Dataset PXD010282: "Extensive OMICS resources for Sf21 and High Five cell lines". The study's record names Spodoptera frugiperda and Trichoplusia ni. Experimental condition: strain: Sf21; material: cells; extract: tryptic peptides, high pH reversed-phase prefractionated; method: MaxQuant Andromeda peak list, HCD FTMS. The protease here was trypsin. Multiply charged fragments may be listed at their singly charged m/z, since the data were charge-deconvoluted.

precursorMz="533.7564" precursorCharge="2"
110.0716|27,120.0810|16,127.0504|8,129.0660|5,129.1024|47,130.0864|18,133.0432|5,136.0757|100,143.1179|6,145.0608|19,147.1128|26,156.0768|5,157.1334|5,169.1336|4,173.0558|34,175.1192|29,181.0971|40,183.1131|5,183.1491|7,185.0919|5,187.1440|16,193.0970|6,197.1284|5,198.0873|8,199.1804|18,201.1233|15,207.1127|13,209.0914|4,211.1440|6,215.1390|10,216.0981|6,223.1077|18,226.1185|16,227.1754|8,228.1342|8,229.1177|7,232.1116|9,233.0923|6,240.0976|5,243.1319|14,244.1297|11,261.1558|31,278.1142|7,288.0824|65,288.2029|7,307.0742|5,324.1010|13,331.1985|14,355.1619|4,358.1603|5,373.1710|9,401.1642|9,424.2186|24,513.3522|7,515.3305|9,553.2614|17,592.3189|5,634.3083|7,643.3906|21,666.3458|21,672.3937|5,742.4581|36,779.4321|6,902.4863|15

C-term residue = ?
Lysine (K)

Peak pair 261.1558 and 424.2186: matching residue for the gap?
That is a gap of 163.0628, so it matches tyrosine (Y) (residue mass 163.0633).

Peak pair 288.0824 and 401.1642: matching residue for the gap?
That is a gap of 113.0818, so it matches leucine or isoleucine (L/I) (residue mass 113.0841).

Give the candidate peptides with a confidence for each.
N(deam)GDLLEYNK, confident

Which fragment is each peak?
129.1024 (y1-H2O); 130.0864 (y1-NH3); 136.0757 (Y immonium); 145.0608 (a2); 147.1128 (y1); 173.0558 (b2); 244.1297 (y2-NH3); 261.1558 (y2); 288.0824 (b3); 373.1710 (a4); 401.1642 (b4); 424.2186 (y3); 553.2614 (y4); 666.3458 (y5); 779.4321 (y6)

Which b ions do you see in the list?
b2, b3 and b4.